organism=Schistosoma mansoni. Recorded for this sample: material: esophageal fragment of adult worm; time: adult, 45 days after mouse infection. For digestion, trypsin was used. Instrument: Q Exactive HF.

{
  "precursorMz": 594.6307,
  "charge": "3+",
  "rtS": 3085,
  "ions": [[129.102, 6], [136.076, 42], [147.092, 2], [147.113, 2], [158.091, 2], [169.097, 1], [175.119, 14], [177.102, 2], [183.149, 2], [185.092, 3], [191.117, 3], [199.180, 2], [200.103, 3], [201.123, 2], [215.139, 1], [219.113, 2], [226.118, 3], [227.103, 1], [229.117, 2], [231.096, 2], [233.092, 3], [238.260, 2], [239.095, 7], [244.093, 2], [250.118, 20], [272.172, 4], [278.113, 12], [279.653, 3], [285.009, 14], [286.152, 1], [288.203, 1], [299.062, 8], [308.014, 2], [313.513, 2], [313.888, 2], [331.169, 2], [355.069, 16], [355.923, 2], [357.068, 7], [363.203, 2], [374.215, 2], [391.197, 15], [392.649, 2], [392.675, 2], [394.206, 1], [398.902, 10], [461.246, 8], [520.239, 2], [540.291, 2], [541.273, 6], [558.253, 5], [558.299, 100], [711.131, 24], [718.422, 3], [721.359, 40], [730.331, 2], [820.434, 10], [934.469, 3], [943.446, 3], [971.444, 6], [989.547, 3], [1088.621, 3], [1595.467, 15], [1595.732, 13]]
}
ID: NYILDQTNVYPSAQR
Confidence: 0.99
Elemental formula: C78H120N22O26
Calculated monoisotopic mass: 1780.8744 Da
Precursor mass error: -2.3 ppm
Bond coverage: 9 of 14
Species: Schistosoma mansoni
Precursor neutral mass: 1780.870 Da
Ion assignments: y1 (175.119); y3 (374.215); y4 (461.246); y5 (558.299); y5++ (279.653); y6 (721.359); y7 (820.434); y8 (934.469); b2 (278.113); b3 (391.197); y1-NH3 (158.091); y2-NH3 (286.152); y5-H2O (540.291); y5-NH3 (541.273); a2 (250.118); a3 (363.203); internal PS (185.092); internal AQ (200.103); internal LD-CO (201.123); internal LD (229.117); internal DQ (244.093); imm Y (136.076)